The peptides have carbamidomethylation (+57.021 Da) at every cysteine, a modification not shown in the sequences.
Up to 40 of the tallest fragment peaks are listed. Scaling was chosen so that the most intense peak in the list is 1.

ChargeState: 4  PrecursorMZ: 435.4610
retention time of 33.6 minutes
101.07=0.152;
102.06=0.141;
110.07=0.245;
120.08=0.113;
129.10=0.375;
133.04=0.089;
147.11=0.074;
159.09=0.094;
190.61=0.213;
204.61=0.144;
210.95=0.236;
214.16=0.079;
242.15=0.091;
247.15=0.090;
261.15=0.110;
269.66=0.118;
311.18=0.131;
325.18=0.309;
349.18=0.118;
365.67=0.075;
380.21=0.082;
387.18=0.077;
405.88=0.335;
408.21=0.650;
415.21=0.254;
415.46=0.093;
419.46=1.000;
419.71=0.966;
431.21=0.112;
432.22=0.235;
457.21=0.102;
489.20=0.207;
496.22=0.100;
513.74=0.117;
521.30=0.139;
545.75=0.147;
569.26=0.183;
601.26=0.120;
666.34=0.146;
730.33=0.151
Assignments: y3 at 349.18; y4 at 496.22; y6 at 730.33; y6 2+ at 365.67; y8 2+ at 489.20; y9 2+ at 545.75; b4 at 408.21; b4 2+ at 204.61; b5 at 521.30; b5 2+ at 261.15; b6 2+ at 325.18; b11 3+ at 415.21; y4-CH4SO at 432.22; y6-CH4SO at 666.34; y9-CH4SO 2+ at 513.74; y10-NH3 2+ at 601.26; a4 at 380.21; parent-CH4SO 4+ at 419.46; parent-NH3 4+ at 431.21; immonium Q at 101.07; immonium H at 110.07; immonium C(cam) at 133.04; parent-CH4SO 4+ isotope at 419.71
Sequence: GRGHLQISCPHM(+15.99)SSR [almost certain]
Precursor error: -0.1 ppm; Cleavages seen: 7 of 14; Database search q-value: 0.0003; Observed mass: 1737.815 Da; Specificity: one end was not made by the enzyme; Stretches of unproven order: G1-H4, S8-C9, P10-H11, S13-R15

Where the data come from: Recorded for this sample: material: tempeh; extract: SDS lysate, S-Trap tryptic peptides. Proteolysis was carried out with trypsin. Spectra were recorded on Orbitrap Exploris 480 using HCD fragmentation.